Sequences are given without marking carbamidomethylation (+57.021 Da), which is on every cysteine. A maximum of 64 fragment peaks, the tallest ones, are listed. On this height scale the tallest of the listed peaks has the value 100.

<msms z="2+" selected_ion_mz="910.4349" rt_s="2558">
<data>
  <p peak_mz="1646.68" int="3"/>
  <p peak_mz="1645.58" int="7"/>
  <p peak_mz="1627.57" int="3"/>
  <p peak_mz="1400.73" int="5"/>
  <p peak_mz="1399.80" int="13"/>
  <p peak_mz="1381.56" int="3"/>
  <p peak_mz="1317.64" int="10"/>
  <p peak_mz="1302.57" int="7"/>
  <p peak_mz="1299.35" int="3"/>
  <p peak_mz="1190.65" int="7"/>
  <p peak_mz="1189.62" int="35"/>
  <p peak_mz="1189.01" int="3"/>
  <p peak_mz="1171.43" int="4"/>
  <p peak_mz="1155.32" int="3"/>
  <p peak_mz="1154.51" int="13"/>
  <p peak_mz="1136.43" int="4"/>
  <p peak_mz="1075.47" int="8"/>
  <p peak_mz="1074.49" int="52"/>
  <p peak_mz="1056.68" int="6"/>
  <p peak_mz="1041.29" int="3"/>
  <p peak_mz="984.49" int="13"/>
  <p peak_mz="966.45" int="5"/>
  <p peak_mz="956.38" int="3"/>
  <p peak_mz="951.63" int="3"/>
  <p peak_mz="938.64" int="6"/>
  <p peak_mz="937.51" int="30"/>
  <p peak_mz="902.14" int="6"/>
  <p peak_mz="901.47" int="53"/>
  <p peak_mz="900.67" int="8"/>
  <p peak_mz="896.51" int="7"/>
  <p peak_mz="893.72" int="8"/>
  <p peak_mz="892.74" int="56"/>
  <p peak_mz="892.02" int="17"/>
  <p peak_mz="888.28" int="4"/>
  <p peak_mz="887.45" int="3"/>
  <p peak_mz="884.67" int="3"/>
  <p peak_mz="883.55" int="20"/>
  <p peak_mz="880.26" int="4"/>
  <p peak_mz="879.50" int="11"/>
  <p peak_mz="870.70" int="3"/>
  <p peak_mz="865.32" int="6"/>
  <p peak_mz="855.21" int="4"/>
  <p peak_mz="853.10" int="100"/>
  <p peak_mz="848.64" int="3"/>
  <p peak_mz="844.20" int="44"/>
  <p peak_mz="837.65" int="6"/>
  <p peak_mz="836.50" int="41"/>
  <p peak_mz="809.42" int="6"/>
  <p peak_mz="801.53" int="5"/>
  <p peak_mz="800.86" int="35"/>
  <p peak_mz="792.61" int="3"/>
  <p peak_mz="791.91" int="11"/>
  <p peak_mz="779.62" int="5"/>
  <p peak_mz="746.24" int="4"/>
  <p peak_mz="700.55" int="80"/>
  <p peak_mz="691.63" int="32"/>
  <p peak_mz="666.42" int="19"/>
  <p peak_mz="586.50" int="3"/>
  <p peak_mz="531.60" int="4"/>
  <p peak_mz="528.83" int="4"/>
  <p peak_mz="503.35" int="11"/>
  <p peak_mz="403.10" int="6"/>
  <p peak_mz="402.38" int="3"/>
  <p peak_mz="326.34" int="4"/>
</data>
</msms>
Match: DSW[+31.9898]PIDHTGLYTNIR
Match confidence: 0.90
Other contenders: none close
Mods: dioxidation on W3
Chemical formula: C80H118N22O27
Error: +0.9 ppm
Explained intensity: 72%
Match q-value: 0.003
Residues whose order the peaks leave open: P4-I5, N13-R15
Assignments:
mz,ion
402.38,y_3
503.35,y_4
666.42,y_5
779.62,y_6
836.50,y_7
937.51,y_8
1074.49,y_9
1189.62,y_10
1399.80,y_12
700.55,y_12++
809.42,y_13++
853.10,y_14++
746.24,b_6
883.55,b_7
984.49,b_8
1154.51,b_10
1317.64,b_11
1056.68,y_9-H2O
528.83,y_9-H2O++
691.63,y_12-H2O++
844.20,y_14-H2O++
403.10,b_3-H2O
865.32,b_7-H2O
966.45,b_8-H2O
956.38,a_8
901.47,precursor-H2O++
837.65,y_7 iso1
884.67,b_7 iso1
938.64,y_8 iso1
1075.47,y_9 iso1
1155.32,b_10 iso1
1190.65,y_10 iso1

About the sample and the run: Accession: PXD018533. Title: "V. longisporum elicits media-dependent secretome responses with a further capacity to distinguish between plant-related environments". Sample species: Verticillium longisporum. Sample details: strain: Vl43; material: culture supernatant (exoproteome); medium: simulated xylem medium; time: 4 days in test medium after 4 days pre-culture. Proteins were proteolysed with trypsin. Spectra were recorded on LTQ Orbitrap Velos using CID fragmentation. Fragments were measured at unit resolution, so match them within 0.5 m/z.